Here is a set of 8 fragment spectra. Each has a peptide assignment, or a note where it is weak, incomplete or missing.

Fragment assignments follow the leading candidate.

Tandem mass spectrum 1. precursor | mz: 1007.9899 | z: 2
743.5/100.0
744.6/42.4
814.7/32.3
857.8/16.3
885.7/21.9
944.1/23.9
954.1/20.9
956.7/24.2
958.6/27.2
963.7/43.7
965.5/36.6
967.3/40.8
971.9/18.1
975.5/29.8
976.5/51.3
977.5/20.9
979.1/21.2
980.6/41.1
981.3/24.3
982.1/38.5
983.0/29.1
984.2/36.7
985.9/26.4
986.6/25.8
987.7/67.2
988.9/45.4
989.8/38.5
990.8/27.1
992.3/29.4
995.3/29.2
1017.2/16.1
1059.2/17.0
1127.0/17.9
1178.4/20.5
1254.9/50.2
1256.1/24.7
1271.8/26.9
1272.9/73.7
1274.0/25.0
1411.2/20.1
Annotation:
743.5 y7
744.6 y7+i
814.7 y8
885.7 y9
956.7 y10
1254.9 b15-H2O
1272.9 b15
1274.0 b15+i
Candidate: IASQSQSGSAAAAAAPPDEASK
Confidence: possible, 50%
Not ruled out: other [possible, 50%]

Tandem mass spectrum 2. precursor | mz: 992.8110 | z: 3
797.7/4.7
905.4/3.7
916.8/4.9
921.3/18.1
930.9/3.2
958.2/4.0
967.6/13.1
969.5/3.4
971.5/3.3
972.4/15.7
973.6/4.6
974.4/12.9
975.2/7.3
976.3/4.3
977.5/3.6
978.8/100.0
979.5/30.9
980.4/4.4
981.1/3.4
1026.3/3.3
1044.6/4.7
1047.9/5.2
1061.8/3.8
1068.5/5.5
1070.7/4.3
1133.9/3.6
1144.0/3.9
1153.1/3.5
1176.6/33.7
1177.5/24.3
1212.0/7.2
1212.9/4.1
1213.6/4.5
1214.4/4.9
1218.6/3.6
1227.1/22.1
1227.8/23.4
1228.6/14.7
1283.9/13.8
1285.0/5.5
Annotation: nothing assigned
Candidate: unassigned

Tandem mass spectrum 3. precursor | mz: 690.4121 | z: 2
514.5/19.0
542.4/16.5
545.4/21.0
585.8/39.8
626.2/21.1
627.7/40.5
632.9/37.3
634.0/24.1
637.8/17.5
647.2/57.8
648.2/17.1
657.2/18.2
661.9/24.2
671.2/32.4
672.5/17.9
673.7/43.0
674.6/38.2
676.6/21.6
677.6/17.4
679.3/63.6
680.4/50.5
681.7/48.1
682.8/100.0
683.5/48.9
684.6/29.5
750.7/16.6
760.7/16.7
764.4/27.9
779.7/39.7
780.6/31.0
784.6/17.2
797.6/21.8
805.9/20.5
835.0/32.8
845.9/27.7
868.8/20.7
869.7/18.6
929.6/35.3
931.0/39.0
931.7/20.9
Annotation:
626.2 y6
681.7 precursor-H2O^2
Candidate: VWNALIGIGPALR
Confidence: unlikely, 30%
Not ruled out: other [likely, 70%]

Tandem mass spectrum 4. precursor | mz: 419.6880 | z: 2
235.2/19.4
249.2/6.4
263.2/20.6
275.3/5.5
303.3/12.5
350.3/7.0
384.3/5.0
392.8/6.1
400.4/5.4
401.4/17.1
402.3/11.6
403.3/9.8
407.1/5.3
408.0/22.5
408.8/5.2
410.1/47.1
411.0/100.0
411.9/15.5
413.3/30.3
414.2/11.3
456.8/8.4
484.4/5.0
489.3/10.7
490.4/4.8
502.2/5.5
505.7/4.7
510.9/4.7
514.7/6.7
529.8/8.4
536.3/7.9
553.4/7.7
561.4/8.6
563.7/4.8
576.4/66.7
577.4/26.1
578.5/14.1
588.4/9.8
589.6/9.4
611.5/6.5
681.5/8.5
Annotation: nothing assigned
Candidate: unknown

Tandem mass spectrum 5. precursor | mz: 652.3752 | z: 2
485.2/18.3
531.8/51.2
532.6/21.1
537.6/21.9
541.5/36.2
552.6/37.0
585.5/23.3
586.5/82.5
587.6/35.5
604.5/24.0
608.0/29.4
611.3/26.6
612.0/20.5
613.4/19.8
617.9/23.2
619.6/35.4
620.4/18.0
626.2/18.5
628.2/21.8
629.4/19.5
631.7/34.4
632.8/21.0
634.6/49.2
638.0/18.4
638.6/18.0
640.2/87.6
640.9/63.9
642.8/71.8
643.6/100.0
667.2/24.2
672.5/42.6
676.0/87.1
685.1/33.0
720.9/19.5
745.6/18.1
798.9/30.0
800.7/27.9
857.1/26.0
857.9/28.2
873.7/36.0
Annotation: nothing assigned
Candidate: no reliable match

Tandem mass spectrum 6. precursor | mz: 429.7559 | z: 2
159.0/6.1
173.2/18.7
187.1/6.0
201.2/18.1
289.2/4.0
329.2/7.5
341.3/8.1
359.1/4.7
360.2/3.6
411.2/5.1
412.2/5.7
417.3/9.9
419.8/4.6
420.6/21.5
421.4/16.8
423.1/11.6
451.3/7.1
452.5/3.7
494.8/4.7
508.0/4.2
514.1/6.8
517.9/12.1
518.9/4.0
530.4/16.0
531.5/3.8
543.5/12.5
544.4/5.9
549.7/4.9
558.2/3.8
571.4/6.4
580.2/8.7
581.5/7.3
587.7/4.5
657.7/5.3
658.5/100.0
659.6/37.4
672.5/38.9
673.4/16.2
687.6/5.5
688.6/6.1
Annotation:
173.2 a2
201.2 b2
329.2 b4
417.3 y3
420.6 precursor-H2O^2
530.4 y4
531.5 y4+i
571.4 b6
658.5 y6
659.6 y6+i
Candidate: SIGALELR
Confidence: possible, 50%
Not ruled out: other [possible, 50%]

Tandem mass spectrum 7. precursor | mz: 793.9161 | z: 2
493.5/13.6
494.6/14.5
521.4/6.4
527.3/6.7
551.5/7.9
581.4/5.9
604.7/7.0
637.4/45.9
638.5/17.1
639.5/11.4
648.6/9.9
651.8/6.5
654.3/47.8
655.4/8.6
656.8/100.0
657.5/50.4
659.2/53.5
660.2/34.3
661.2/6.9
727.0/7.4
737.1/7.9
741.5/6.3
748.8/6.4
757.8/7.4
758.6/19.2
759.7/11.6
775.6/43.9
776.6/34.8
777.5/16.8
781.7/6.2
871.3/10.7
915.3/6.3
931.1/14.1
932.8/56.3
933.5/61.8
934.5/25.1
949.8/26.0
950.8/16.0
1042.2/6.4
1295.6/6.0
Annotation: nothing assigned
Candidate: no peptide assigned

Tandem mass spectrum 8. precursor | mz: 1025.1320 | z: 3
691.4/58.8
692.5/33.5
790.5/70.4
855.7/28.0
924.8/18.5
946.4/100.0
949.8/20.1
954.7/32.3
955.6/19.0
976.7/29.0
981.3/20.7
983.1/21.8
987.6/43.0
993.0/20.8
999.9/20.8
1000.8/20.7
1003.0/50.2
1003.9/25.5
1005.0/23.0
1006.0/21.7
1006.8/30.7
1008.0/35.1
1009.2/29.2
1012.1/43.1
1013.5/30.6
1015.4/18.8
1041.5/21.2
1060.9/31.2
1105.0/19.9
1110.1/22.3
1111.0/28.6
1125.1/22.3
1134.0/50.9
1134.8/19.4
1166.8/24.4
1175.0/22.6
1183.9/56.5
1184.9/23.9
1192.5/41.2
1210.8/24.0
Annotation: nothing assigned
Candidate: no confident match

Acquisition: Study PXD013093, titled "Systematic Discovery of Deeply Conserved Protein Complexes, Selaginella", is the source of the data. Organism: Selaginella moellendorffii. Co-fractionation mass spectrometry of a native protein extract from the spike moss Selaginella moellendorffii to discover conserved protein complexes. One extract from green tissue was separated by size exclusion chromatography and by a triple-column ion exchange series, and each fraction was analysed by LC-MS/MS. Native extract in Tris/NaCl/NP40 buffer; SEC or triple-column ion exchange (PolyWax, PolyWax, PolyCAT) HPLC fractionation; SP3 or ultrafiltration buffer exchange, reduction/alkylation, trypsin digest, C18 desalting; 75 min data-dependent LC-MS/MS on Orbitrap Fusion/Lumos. Conditions of this sample: run type: fraction series; material: green tissue; extract: native protein extract, size exclusion chromatography; fraction: SEC fraction 04. Cleavage enzyme: trypsin. The instrument used was Orbitrap Fusion Lumos. Fragments were measured at unit resolution, so match them within 0.5 m/z.